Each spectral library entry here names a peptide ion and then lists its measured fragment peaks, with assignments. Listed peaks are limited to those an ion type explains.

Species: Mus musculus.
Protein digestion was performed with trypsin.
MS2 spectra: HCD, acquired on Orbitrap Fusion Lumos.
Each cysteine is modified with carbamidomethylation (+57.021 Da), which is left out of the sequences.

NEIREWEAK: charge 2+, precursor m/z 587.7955
129.101 67 y1-H2O
130.085 37 y1-NH3
147.112 67 y1
200.139 12 y2-H2O
201.122 8 y2-NH3
216.097 59 a2
218.149 100 y2
244.092 22 b2
329.183 14 a3
400.706 8 y6-H2O++
466.253 26 y7++
479.231 18 b7++
513.275 10 b4
533.271 10 y4
579.286 30 parent-NH3++
614.323 8 a5
642.321 15 b5
800.404 10 y6-H2O
801.379 16 y6-NH3
811.377 8 b6-NH3
828.400 24 b6
929.450 27 a7
931.495 13 y7
940.423 8 b7-NH3
957.443 98 b7
1028.486 35 b8
Estimated confidence: very strong

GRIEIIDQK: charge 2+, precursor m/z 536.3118
129.102 26 y1-H2O
130.085 10 y1-NH3
147.112 17 y1
197.103 5 b2-NH3
199.180 8 internal-II-CO
214.129 3 b2
227.175 2 internal-II
257.160 20 y2-H2O
258.144 42 y2-NH3
275.171 23 y2
390.199 6 y3
439.231 3 b4-NH3
456.257 12 b4
527.800 14 parent-NH3++
569.341 19 b5
654.431 10 a6
682.426 20 b6
797.452 100 b7
897.519 3 a8
925.512 11 b8
926.508 12 b8 isotope
Estimated confidence: very strong